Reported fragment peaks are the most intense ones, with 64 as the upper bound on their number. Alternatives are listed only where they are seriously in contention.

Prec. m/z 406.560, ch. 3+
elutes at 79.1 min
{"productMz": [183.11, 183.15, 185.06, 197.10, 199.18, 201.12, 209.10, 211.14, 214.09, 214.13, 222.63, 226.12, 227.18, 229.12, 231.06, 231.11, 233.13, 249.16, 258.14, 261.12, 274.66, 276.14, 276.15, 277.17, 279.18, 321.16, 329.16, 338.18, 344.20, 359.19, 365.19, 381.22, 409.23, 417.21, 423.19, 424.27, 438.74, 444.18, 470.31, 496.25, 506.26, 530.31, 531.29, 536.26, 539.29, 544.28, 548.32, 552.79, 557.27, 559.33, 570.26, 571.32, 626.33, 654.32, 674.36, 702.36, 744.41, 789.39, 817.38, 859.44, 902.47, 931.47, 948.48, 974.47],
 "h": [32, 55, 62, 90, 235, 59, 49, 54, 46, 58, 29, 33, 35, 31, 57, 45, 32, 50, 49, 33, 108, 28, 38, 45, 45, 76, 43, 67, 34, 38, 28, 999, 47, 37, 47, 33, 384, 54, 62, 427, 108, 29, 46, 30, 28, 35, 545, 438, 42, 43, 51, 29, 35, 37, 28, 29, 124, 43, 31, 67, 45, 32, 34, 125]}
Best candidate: ILDDGRPLYR (very strong, 99%)
Mods: none
Formula: C54H88N16O16
Calculated mass: 1216.6564 Da
Bond coverage: 6 of 9
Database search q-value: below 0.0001
Source protein: Orotidine-5'-phosphate decarboxylase (pyrF, Q8KG39)
Position in protein: 159-168
Taxon: Chlorobaculum tepidum
Residues whose order the peaks leave open: G5-R6, P7-L8, Y9-R10
Explained peaks:
- y6++, 381.22
- y4, 548.32
- y9++, 552.79
- y8++, 496.25
- y7++, 438.74
- a2, 199.18
- y8-NH3, 974.47
- y6-NH3, 744.41
- y4++, 274.66
- y2-NH3, 321.16
- y2, 338.18
- y7-NH3, 859.44
- internal-LD-CO, 201.12
- internal-GR, 214.13
- internal-DD, 231.06
- internal-PL-CO, 183.15
- internal-DDGR, 444.18
- internal-PL, 211.14
- y4-NH3, 531.29
- internal-DGR, 329.16
- y9-NH3++, 544.28
- b2, 227.18
- y5-NH3++, 344.20
- internal-GRPL, 424.27
- internal-LD, 229.12
- y4-H2O, 530.31

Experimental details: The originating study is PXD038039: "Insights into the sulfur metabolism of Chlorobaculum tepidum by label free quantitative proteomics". Sample origin: Chlorobaculum tepidum TLS. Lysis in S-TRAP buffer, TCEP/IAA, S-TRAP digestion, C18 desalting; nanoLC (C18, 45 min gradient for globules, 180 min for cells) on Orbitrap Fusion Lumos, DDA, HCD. Experimental condition: material: whole cell lysate; time: 40 hours post incubation. Enzyme: trypsin. Fragmentation by HCD.